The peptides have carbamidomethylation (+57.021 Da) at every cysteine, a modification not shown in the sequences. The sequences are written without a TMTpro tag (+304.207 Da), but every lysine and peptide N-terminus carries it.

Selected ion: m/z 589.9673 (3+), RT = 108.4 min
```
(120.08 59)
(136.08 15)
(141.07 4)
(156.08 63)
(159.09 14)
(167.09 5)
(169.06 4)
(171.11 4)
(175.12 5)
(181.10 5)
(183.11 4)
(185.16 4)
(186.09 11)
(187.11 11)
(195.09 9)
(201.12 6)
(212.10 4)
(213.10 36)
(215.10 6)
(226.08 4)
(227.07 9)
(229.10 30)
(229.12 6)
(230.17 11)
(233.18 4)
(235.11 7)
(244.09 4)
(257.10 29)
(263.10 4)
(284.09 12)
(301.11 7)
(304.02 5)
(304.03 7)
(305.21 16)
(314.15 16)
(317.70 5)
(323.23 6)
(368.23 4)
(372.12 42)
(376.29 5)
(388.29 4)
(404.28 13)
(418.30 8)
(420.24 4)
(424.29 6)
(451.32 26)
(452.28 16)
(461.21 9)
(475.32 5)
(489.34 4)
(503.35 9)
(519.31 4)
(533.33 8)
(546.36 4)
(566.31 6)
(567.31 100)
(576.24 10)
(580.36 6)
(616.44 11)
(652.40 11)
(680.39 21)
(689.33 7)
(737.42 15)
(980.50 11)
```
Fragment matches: F immonium at 120.08, y1 at 156.08, int. LG at 171.11, int. GQ at 186.09, int. DV-CO at 187.11, y2-H2O at 195.09, int. DL-CO at 201.12, y2 at 213.10, int. DV at 215.10, int. DL at 229.12, int. DF-CO at 235.11, int. QD at 244.09, int. DF at 263.10, int. GQD at 301.11, cleaved tag at 305.21, y3 at 314.15, a1 at 424.29, b1 at 452.28, y4 at 461.21, b2 at 567.31, y5 at 576.24, a3 at 652.40, b3 at 680.39, y6 at 689.33, b4 at 737.42, b6 at 980.50
Candidate: FDLGQDVIDFTGH 0.99
Formula: C74[13C]7H119N17[15N]2O25; Calculated monoisotopic mass: 1766.8800 Da; Precursor error: +0.0 ppm; Bonds covered: 11 of 12; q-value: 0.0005; Neutral mass: 1766.880 Da; Termini: one end was not made by the enzyme

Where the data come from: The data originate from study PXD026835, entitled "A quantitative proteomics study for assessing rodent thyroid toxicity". Sample: Rattus norvegicus. Experimental condition: strain: Wistar (RjHan:WI), male; material: liver; fraction: 1. Peptides were generated by digestion with trypsin. Run on Q Exactive HF, fragmented with HCD.